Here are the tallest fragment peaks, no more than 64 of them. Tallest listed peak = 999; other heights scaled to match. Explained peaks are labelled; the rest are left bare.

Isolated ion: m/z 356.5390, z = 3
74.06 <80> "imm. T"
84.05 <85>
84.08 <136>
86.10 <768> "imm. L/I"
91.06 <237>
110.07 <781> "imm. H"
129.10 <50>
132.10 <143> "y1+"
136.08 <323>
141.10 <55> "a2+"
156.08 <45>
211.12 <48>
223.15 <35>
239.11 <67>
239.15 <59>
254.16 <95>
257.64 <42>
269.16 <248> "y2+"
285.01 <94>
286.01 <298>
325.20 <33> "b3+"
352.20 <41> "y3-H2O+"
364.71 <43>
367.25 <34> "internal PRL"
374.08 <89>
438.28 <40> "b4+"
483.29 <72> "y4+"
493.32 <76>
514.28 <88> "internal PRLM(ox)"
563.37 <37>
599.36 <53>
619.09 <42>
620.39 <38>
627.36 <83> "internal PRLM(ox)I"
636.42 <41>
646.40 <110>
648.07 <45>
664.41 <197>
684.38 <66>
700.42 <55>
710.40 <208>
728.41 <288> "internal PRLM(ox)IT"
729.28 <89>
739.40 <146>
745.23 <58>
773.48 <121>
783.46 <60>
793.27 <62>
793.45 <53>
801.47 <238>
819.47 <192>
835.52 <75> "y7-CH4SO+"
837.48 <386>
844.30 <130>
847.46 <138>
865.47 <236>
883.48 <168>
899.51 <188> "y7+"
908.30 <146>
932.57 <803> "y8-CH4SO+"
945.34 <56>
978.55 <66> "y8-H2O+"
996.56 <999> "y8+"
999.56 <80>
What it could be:
1) APRLM(ox)ITHI [very high]
PTMs: oxidation on M5
Matched intensity: 49%
Bonds covered: 7 of 8
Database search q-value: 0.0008
Species: Homo sapiens
Precursor neutral mass: 1066.595 Da

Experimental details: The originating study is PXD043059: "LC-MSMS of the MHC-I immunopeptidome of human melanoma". The sample under study is from Homo sapiens. Recorded for this sample: extract: MHC class I immunoprecipitated peptides. Proteolytic digestion was not part of the sample preparation. Tandem mass spectra were obtained on orbitrap.